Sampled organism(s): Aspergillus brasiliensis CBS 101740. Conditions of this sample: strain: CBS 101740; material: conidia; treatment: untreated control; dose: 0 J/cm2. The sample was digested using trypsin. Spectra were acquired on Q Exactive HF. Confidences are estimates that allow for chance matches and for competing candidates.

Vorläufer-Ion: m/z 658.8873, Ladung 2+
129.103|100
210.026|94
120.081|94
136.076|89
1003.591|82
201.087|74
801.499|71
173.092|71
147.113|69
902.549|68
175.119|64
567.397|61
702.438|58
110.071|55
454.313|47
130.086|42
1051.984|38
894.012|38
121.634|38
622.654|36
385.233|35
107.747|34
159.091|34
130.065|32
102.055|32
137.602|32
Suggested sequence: EALTTVSEIILK
How sure: 99%
Modified residues: none
Molecular formula: C59H105N13O20
Theoretical neutral mass: 1315.7599 Da
Share of listed intensity explained: 45%
Cleavages seen: 6 of 11
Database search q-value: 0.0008
Protein: Oleate hydratase (ASPBRDRAFT_133809, A0A1L9U9A2)
Location: 255-266
Organism: Aspergillus brasiliensis
Measured neutral mass: 1315.760 Da
Fragment assignments: 147.11 y1, 702.44 y6, 801.50 y7, 902.55 y8, 1003.59 y9, 201.09 b2, 129.10 y1-H2O, 130.09 y1-NH3, 102.06 a1, 173.09 a2